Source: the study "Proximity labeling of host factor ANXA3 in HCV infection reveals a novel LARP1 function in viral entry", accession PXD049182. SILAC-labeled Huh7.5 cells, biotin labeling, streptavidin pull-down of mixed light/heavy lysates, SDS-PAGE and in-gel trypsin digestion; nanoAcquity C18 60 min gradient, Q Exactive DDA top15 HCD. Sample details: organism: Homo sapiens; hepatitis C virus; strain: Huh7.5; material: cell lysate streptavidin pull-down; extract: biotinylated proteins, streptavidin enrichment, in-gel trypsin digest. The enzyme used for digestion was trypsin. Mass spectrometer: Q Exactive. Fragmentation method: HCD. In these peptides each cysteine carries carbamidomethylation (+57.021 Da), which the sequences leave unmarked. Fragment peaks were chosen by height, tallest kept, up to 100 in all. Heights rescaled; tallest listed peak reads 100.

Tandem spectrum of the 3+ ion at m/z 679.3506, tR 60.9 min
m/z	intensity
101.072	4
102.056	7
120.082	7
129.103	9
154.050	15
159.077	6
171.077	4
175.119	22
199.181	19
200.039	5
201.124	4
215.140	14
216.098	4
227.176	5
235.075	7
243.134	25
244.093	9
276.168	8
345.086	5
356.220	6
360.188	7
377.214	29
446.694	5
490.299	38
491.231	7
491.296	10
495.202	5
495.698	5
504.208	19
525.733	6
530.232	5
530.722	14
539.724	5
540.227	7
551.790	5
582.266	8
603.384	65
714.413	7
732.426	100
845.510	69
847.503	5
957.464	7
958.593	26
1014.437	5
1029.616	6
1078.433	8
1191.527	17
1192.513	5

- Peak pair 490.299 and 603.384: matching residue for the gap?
  Delta = 113.085; match: leucine or isoleucine (L/I) (residue mass 113.084).

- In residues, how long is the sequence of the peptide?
  Residue count: 19.

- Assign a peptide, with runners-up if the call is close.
  SM[Oxidation]KGAGTNEDALIEILTTR (firm, 99%)

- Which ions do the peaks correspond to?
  {"Imm-E": 102.06, "int(GT)": 159.08, "b2-CH4SO+": 171.08, "y1+": 175.12, "int(LI-CO)": 199.18, "int(LT)": 215.14, "int(TN)": 216.10, "int(LI)": 227.18, "b2+": 235.08, "int(IE)": 243.13, "int(NE)": 244.09, "y2+": 276.17, "int(LIE)": 356.22, "y3-NH3+": 360.19, "y3+": 377.21, "b9++": 446.69, "y4+": 490.30, "b5+": 491.23, "b10-H2O++": 495.20, "b10-NH3++": 495.70, "b10++": 504.21, "b11-H2O++": 530.72, "b11++": 539.72, "b11++ iso1": 540.23, "y5+": 603.38, "y6-H2O+": 714.41, "y6+": 732.43, "y7+": 845.51, "y8+": 958.59, "b12+": 1191.53}

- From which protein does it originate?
  Annexin A3 (ANXA3, P12429, Homo sapiens), residues 102 to 120.

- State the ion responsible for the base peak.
  That peak, m/z 732.426, is y6+: the last 6 residues (EILTTR), charge 1+.

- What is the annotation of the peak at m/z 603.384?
  What appears at m/z 603.384 is y5+, namely the last 5 residues (ILTTR), charge 1+.

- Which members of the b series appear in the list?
  b2, b5, b9, b10, b11 and b12.